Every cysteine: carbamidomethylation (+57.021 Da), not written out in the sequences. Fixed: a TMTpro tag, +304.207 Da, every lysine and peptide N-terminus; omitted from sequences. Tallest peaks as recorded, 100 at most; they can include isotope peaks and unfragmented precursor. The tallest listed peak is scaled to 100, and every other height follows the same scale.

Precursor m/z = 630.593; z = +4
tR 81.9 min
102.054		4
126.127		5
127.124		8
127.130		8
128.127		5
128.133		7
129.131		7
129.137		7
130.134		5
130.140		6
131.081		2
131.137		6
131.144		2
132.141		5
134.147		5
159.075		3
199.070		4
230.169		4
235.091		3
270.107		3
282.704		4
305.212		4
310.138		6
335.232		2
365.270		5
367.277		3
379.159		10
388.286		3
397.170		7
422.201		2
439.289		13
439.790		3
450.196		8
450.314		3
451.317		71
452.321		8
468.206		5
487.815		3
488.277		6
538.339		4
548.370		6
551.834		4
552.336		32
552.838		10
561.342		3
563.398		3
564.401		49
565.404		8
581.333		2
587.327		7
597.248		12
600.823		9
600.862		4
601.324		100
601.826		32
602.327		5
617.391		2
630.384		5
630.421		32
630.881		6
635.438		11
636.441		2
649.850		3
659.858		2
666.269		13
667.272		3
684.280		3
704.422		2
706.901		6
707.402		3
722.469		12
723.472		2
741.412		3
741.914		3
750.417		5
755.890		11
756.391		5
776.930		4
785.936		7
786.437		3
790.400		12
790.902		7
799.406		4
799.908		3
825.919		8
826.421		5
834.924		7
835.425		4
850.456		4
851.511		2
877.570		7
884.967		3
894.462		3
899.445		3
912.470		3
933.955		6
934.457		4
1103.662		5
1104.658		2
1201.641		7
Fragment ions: 102.054 Imm-E, 126.127 reporter, 127.124 reporter, 127.130 reporter, 128.127 reporter, 128.133 reporter, 129.131 reporter, 129.137 reporter, 130.134 reporter, 130.140 reporter, 131.081 internal SA-28, 131.137 reporter, 131.144 reporter, 132.141 reporter, 134.147 reporter, 159.075 internal SA, 282.704 y2^2, 305.212 tag ion, 310.138 internal PPD, 397.170 internal PPDS, 439.289 b3-98^2, 439.790 b3-98^2 M+1, 451.317 y1, 452.321 y1 M+1, 468.206 internal PPDSA, 487.815 b4-98^2, 488.277 b3^2, 552.336 b5-98^2, 552.838 b5-98^2 M+1, 564.401 y2, 565.404 y2 M+1, 597.248 internal PPDSAE, 600.862 b6-98^2, 601.324 b5^2, 601.826 b5^2 M+1, 602.327 b5^2 M+2, 635.438 y3, 636.441 y3 M+1, 649.850 b6^2, 659.858 y10^2, 706.901 b8-98^2, 707.402 b8-98^2 M+1, 722.469 y4, 723.472 y4 M+1, 750.417 b9-98^2, 755.890 b8^2, 756.391 b8^2 M+1, 785.936 b10-98^2, 786.437 b10-98^2 M+1, 790.400 b9-18^2, 790.902 b9-18^2 M+1, 799.406 b9^2, 799.908 b9^2 M+1, 825.919 b10-18^2, 826.421 b10-18^2 M+1, 834.924 b10^2, 835.425 b10^2 M+1, 850.456 b11-98^2, 851.511 y5, 877.570 b3-98, 899.445 b11^2, 933.955 b12-18^2, 934.457 b12-18^2 M+1, 1103.662 b5-98, 1104.658 b5-98 M+1, 1201.641 b5
Sequence: KAS[Phospho]PEPPDSAESALK, probability 0.99
Modifications: phosphorylation on S3
Molecular formula: C89[13C]21H183N20[15N]6O37P
Monoisotopic mass: 2518.3502 Da
Share of listed intensity explained: 79%
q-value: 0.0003
Precursor neutral mass: 2518.343 Da
Stretches of unproven order: K1-S3, P4-E5, P7-D8

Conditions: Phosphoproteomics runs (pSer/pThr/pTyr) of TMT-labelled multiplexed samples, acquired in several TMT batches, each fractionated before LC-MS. The sample: fraction: 1. Protein digestion was performed with trypsin. Dissociation method: HCD.